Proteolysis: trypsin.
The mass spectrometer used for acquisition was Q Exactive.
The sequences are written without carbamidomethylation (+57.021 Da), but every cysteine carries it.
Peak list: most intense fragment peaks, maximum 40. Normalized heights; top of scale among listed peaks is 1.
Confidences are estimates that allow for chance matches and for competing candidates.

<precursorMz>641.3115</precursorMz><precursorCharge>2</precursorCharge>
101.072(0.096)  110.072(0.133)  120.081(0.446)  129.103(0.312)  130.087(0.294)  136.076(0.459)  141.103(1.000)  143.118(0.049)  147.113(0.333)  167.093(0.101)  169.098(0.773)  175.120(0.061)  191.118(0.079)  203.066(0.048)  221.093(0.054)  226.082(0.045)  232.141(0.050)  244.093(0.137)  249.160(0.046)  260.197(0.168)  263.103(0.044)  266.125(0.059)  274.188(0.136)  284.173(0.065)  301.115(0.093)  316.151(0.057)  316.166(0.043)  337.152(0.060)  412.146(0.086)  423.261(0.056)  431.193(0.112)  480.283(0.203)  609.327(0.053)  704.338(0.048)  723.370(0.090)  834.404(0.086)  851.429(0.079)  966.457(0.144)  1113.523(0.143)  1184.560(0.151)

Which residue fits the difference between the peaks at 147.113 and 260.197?
It works out to 113.084, which fits leucine or isoleucine (L/I) (residue mass 113.084).

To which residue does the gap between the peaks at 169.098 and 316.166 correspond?
gap=147.068; residue=phenylalanine (F); residue mass=147.068

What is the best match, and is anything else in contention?
PAFDQNEGYLK (secure)

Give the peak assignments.
147.113 (y1), 260.197 (y2), 423.261 (y3), 480.283 (y4), 609.327 (y5), 723.370 (y6), 851.429 (y7), 966.457 (y8), 1113.523 (y9), 1184.560 (y10), 169.098 (b2), 316.166 (b3), 431.193 (b4), 129.103 (y1-H2O), 130.087 (y1-NH3), 834.404 (y7-NH3), 141.103 (a2), 221.093 (internal GY), 244.093 (internal DQ), 263.103 (internal FD), 301.115 (internal NEG), 101.072 (Imm-Q), 120.081 (Imm-F), 136.076 (Imm-Y)